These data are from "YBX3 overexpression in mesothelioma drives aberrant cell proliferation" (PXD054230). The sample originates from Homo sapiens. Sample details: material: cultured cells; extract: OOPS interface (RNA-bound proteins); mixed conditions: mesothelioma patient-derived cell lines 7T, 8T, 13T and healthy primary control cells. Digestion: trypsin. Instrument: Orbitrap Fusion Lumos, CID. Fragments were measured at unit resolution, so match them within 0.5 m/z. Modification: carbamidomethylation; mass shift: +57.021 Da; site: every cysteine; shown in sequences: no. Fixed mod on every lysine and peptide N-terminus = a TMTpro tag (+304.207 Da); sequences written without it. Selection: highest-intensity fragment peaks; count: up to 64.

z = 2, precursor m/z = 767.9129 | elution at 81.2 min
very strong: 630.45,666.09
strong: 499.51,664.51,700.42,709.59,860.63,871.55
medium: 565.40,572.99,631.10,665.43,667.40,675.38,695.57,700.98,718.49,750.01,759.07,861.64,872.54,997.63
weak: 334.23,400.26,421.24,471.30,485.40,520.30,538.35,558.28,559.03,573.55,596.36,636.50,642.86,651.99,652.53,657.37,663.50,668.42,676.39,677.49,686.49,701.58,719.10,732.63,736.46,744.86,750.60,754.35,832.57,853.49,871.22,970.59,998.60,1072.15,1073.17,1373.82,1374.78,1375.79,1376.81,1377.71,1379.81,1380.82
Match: PYVPVHFDASV
Confidence: 99%
PTMs: only the fixed ones
Chemical formula: C67[13C]7H108N14[15N]2O19
Error: -2.6 ppm
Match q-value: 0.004
Observed mass: 1533.811 Da
Termini: one end was not made by the enzyme
Order taken from the database: P1-Y2, P4-V5
Explained peaks: 499.51 (b6^2+) | 520.30 (y5-18) | 538.35 (y5) | 565.40 (b2) | 572.99 (b7^2+) | 630.45 (b8^2+) | 636.50 (a3) | 657.37 (y6-18) | 664.51 (b3) | 665.43 (b3 13C) | 666.09 (b9^2+) | 675.38 (y6) | 676.39 (y6 13C) | 700.42 (b10-18^2+) | 709.59 (b10^2+) | 759.07 (precursor-18^2+) | 832.57 (a5) | 853.49 (y8-18) | 860.63 (b5) | 861.64 (b5 13C) | 871.55 (y8) | 872.54 (y8 13C) | 970.59 (y9) | 997.63 (b6) | 998.60 (b6 13C)